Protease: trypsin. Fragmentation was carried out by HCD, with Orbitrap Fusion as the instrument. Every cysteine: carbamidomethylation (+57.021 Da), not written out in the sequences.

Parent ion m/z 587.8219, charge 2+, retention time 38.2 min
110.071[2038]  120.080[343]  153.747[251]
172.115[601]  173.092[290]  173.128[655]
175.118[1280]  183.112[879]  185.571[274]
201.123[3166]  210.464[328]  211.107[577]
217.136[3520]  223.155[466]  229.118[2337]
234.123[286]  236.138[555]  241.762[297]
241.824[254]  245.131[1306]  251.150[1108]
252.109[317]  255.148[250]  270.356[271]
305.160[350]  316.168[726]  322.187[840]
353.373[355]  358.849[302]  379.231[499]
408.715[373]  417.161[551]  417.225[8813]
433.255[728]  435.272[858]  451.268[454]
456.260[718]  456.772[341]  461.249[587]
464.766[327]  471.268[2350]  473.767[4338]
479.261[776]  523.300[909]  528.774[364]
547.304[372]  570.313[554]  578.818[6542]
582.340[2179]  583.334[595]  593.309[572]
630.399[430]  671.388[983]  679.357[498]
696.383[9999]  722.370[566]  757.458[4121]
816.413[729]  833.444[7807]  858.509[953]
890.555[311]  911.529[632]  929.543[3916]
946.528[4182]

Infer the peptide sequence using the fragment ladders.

The precursor m/z of 587.8219 at charge 2+ translates to a neutral mass of 1173.629 Da.

The y-ion series, read from the C-terminus, with a start of 19.018 (water plus a proton):
y1 175.118: +156.100 = R
y2 322.187: +147.069 = F
y3 435.272: +113.085 = L/I
y4 582.340: +147.068 = F
y5 696.383: +114.043 = N
y6 833.444: +137.061 = H
y7 946.528: +113.084 = L/I
Remaining mass between the last y ion and MH+: 228.11 = tentatively D + L/I, or E + V, or M + P, order unknown

b ladder (N-terminus first), start = proton (1.007):
b2 229.118: +228.111 = tentatively D + L/I, or E + V, or M + P, order unknown
b4 479.261: +250.143 = tentatively H + L/I, order unknown
b5 593.309: +114.048 = N

Combined: [228.111]LHNFLFR. These steps give only the mass of each gap. L is written for L/I.

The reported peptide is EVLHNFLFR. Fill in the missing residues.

Gap 228.111 -> EV (228.111)
Calculated mass 1173.629 Da; observed 1173.629 Da.

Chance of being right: 99%
Peaks accounted for:
y1 +R: 175.118
y2 +F: 322.187
y3 +L: 435.272
y4 +F: 582.340
y5 +N: 696.383
y6 +H: 833.444
y6^2: 417.225
y7 +L: 946.528
y7^2: 473.767
y8^2 +V: 523.300
b2 +EV: 229.118
b4 +LH: 479.261
b5 +N: 593.309
y2-NH3: 305.160
y5-NH3: 679.357
y6-NH3: 816.413
y6-NH3^2: 408.715
b2-H2O: 211.107
b4-H2O: 461.249
b6-H2O: 722.370
a2: 201.123
a4: 451.268
parent-H2O^2: 578.818
internal LH-CO: 223.155
internal LH: 251.150
internal HN: 252.109
H immonium: 110.071
F immonium: 120.080